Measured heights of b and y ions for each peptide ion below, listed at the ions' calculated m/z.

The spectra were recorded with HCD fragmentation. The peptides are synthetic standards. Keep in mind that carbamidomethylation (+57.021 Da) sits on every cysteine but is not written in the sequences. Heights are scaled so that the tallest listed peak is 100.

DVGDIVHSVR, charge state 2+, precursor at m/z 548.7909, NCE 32
• [175.119,12] (y1)
• [215.103,31] (b2)
• [272.124,8] (b3)
• [274.187,3] (y2)
• [299.177,4] (y5^2)
• [355.719,7] (y6^2)
• [361.219,24] (y3)
• [387.151,28] (b4)
• [413.233,5] (y7^2)
• [441.743,35] (y8^2)
• [491.277,11] (y9^2)
• [498.278,55] (y4)
• [500.235,8] (b5)
• [597.347,53] (y5)
• [599.304,3] (b6)
• [710.431,30] (y6)
• [736.362,2] (b7)
• [823.394,1] (b8)
• [825.458,16] (y7)
• [882.479,100] (y8)

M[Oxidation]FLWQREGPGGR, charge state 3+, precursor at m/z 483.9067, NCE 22
• [175.119,1] (y1)
• [193.611,4] (y4^2)
• [222.122,1] (y5^2)
• [289.162,1] (y3)
• [295.111,19] (b2)
• [364.694,10] (y7^2)
• [386.215,8] (y4)
• [408.195,24] (b3)
• [428.723,26] (y8^2)
• [439.721,2] (b6^2)
• [443.236,5] (y5)
• [504.242,5] (b7^2)
• [521.763,100] (y9^2)
• [532.753,7] (b8^2)
• [572.279,2] (y6)
• [578.305,96] (y10^2)
• [594.274,2] (b4)
• [651.839,28] (y11^2)
• [1064.498,1] (b8)

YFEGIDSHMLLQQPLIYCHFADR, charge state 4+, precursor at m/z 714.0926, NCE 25
• [175.119,3] (y1)
• [311.139,21] (b2)
• [431.213,3] (y10^3)
• [440.182,2] (b3)
• [541.248,2] (y8^2)
• [597.268,2] (b10^2)
• [646.316,29] (y10^2)
• [710.346,12] (y11^2)
• [710.352,12] (y17^3)
• [717.840,2] (b12^2)
• [748.694,5] (y18^3)
• [774.375,3] (y12^2)
• [781.869,3] (b13^2)
• [786.389,5] (y19^3)
• [805.396,40] (y20^3)
• [830.917,7] (y13^2)
• [848.411,100] (y21^3)
• [887.459,7] (y14^2)
• [897.433,31] (y22^3)
• [968.404,7] (y7)
• [1021.509,3] (y16^2)
• [1081.488,3] (y8)
• [1291.625,7] (y10)
• [1306.614,2] (b11)

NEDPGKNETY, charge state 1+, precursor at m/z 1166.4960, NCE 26
• [641.289,6] (b6)
• [755.332,5] (b7)
• [808.384,100] (y7)
• [884.374,11] (b8)
• [923.411,9] (y8)
• [985.422,9] (b9)

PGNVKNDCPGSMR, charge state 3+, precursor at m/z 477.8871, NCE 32
• [155.081,11] (b2)
• [175.119,10] (y1)
• [269.124,17] (b3)
• [274.136,20] (y5^2)
• [305.669,1] (b6^2)
• [306.159,3] (y2)
• [363.182,10] (b7^2)
• [368.193,14] (b4)
• [393.191,6] (y3)
• [443.198,3] (b8^2)
• [450.213,27] (y4)
• [532.734,16] (y9^2)
• [547.266,100] (y5)
• [582.268,4] (y10^2)
• [610.331,3] (b6)
• [639.290,7] (y11^2)
• [667.801,31] (y12^2)
• [707.296,21] (y6)
• [725.358,5] (b7)
• [822.323,11] (y7)
• [885.388,5] (b8)
• [936.366,23] (y8)
• [1064.461,8] (y9)

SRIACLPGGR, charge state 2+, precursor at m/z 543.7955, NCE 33
• [175.119,55] (y1)
• [232.140,5] (y2)
• [244.140,39] (b2)
• [289.162,7] (y3)
• [294.650,6] (b5^2)
• [330.168,3] (y6^2)
• [351.192,3] (b6^2)
• [357.224,7] (b3)
• [386.215,87] (y4)
• [399.718,4] (b7^2)
• [428.262,12] (b4)
• [456.740,3] (b9^2)
• [499.299,26] (y5)
• [500.279,12] (y9^2)
• [588.292,31] (b5)
• [659.329,52] (y6)
• [701.376,89] (b6)
• [730.366,96] (y7)
• [843.451,100] (y8)
• [855.451,13] (b8)
• [912.472,33] (b9)

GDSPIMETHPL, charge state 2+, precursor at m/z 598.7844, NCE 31
• [132.102,1] (y1)
• [173.056,11] (b2)
• [229.155,38] (y2)
• [260.088,9] (b3)
• [357.140,8] (b4)
• [366.214,8] (y3)
• [467.261,12] (y4)
• [469.244,65] (y8^2)
• [470.225,7] (b5)
• [512.760,2] (y9^2)
• [570.274,1] (y10^2)
• [596.304,23] (y5)
• [601.265,2] (b6)
• [727.344,100] (y6)
• [840.428,28] (y7)
• [937.481,26] (y8)
• [968.414,2] (b9)
• [1024.513,2] (y9)

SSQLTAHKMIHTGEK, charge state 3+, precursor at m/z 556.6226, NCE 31
• [147.113,11] (y1)
• [167.092,2] (y3^2)
• [175.071,21] (b2)
• [276.155,1] (y2)
• [286.145,5] (y5^2)
• [303.130,9] (b3)
• [333.177,7] (y3)
• [408.208,2] (y7^2)
• [416.214,3] (b4)
• [434.225,15] (y4)
• [472.255,11] (y8^2)
• [540.785,33] (y9^2)
• [571.283,16] (y5)
• [576.303,22] (y10^2)
• [617.822,10] (b11^2)
• [626.827,79] (y11^2)
• [683.369,100] (y12^2)
• [684.367,13] (y6)
• [747.398,67] (y13^2)
• [790.914,29] (y14^2)
• [815.408,21] (y7)
• [943.503,17] (y8)
• [1080.562,3] (y9)
• [1252.647,2] (y11)

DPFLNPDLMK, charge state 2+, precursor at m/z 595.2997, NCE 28
• [147.113,11] (y1)
• [213.087,36] (b2)
• [278.153,9] (y2)
• [359.184,1] (y6^2)
• [360.155,73] (b3)
• [391.237,13] (y3)
• [415.726,1] (y7^2)
• [473.239,22] (b4)
• [489.260,6] (y8^2)
• [506.264,4] (y4)
• [537.786,32] (y9^2)
• [587.282,19] (b5)
• [603.317,69] (y5)
• [684.335,3] (b6)
• [717.360,100] (y6)
• [799.362,2] (b7)
• [830.444,65] (y7)
• [912.446,4] (b8)
• [977.512,40] (y8)
• [1043.487,2] (b9)
• [1074.565,1] (y9)